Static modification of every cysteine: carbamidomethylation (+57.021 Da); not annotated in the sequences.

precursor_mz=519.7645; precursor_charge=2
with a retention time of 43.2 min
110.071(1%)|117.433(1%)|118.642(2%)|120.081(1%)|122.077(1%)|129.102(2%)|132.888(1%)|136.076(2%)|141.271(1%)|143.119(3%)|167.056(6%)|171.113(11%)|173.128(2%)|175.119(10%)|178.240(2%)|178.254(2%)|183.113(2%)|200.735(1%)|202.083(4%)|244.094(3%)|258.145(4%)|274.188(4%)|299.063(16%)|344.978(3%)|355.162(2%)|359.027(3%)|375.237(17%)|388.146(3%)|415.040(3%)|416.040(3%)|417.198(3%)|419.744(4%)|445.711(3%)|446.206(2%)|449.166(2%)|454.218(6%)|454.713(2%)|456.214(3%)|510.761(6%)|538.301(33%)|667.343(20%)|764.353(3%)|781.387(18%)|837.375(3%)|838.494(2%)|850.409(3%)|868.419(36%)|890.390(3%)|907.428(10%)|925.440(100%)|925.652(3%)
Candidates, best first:
#1 IGSNEYTVR	99%
Molecular formula: C44H71N13O16
Monoisotopic mass: 1037.5142 Da
Precursor mass error: +0.3 ppm
Bond coverage: 8 of 8
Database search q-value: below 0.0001
Protein: Multifunctional protein pyr-1 (pyr-1, Q18990)
Location: 881-889
Stretches of unproven order: none
Marked peaks: 925.440 y8+; 868.419 y7+; 538.301 y4+; 667.343 y5+; 781.387 y6+; 375.237 y3+; 171.113 b2+; 907.428 y8-H2O+; 175.119 y1+; 454.218 y8-H2O++; 510.761 precursor-H2O++; 202.083 internal SN; 258.145 b3+; 274.188 y2+; 244.094 internal NE; 143.119 a2+; 764.353 y6-NH3+; 388.146 internal GSNE; 850.409 y7-H2O+; 136.076 immonium Y; 355.162 b4-NH3+; 454.713 y8-NH3++

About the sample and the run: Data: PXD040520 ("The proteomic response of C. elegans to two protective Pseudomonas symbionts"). The biological material was derived from Caenorhabditis elegans. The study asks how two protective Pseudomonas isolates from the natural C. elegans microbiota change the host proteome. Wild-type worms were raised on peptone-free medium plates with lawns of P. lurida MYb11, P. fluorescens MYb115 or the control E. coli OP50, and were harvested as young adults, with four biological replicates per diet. Conditions of this sample: material: whole body; genotype: wild type; treatment: Escherichia coli OP50 (control); time: 12 h post L4 (young adult); medium: peptone-free medium plates. The protease here was trypsin. Instrument: Orbitrap Fusion Lumos (fragmentation by HCD).